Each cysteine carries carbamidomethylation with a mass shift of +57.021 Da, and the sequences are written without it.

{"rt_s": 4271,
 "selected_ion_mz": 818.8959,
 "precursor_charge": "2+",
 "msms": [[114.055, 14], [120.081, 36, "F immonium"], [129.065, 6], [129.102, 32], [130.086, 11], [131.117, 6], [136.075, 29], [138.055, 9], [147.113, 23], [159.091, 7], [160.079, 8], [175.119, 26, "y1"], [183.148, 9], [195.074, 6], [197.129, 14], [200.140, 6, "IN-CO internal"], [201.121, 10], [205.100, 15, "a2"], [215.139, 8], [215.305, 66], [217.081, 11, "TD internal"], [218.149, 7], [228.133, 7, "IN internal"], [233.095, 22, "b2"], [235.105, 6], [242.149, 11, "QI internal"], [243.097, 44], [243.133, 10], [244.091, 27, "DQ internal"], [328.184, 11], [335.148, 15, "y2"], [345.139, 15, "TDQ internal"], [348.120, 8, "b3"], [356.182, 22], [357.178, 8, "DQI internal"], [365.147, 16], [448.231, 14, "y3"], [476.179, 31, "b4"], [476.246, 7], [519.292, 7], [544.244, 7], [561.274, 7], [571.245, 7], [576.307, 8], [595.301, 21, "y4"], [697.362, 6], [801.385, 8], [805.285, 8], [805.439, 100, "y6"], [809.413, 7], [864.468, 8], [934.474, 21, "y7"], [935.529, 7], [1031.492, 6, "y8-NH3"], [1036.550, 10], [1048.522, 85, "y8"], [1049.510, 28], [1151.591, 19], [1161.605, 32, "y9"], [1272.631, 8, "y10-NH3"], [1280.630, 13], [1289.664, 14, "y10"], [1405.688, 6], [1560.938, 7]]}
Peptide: MTDQINEPIFLCR - 99%
Mods: only the fixed ones
Intensity explained: 50%
Bonds covered: 10 of 12
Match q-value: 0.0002
Neutral mass: 1635.777 Da
Residues whose order the peaks leave open: M1-T2, P8-I9

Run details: The proteins were cleaved with trypsin. Mass spectrometer: Q Exactive HF-X. Fragmentation method: HCD.